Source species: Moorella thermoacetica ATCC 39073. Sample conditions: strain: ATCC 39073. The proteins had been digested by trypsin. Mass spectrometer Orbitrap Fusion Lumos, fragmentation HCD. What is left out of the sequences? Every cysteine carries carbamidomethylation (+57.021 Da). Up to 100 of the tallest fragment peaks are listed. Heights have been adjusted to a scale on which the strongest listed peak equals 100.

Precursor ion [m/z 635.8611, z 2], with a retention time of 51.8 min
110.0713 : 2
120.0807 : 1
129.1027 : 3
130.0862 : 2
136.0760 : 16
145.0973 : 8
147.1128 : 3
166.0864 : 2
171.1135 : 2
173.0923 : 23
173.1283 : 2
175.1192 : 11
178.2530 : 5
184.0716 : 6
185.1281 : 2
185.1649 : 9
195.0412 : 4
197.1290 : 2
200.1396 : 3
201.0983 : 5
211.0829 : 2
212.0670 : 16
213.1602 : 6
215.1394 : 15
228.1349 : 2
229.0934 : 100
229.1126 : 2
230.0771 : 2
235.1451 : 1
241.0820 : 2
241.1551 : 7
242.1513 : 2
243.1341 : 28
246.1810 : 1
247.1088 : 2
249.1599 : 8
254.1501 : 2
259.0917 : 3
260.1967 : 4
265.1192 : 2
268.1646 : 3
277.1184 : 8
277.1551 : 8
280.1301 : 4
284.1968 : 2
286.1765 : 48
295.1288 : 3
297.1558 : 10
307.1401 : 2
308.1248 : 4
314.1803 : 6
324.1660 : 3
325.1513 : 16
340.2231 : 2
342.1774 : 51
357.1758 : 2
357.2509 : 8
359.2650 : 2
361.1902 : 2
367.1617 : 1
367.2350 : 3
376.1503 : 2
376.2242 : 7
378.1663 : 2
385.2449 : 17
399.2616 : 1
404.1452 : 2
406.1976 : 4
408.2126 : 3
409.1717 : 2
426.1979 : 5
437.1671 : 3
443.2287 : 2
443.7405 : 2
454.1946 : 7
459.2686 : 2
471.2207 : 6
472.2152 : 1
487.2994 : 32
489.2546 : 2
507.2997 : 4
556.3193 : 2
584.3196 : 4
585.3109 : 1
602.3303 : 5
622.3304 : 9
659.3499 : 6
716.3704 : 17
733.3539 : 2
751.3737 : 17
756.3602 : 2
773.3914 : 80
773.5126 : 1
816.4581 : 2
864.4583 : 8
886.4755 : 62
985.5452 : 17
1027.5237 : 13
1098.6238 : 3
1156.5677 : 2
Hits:
1. TALVIGGGDGGVVR, probability 99%
Precursor error: +2.8 ppm
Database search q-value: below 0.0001
Neutral mass: 1269.708 Da
Peak identities:
- 145.0973: a2
- 173.0923: b2
- 175.1192: y1
- 228.1349: internal-IGG
- 230.0771: internal-GGD
- 268.1646: b3-18
- 284.1968: internal-ALV
- 286.1765: b3
- 357.2509: a4
- 367.2350: b4-18
- 385.2449: b4
- 443.7405: y10^2
- 487.2994: y5
- 584.3196: y6-18
- 602.3303: y6
- 659.3499: y7
- 716.3704: y8
- 756.3602: y9-17
- 773.3914: y9
- 886.4755: y10
- 985.5452: y11
- 1098.6238: y12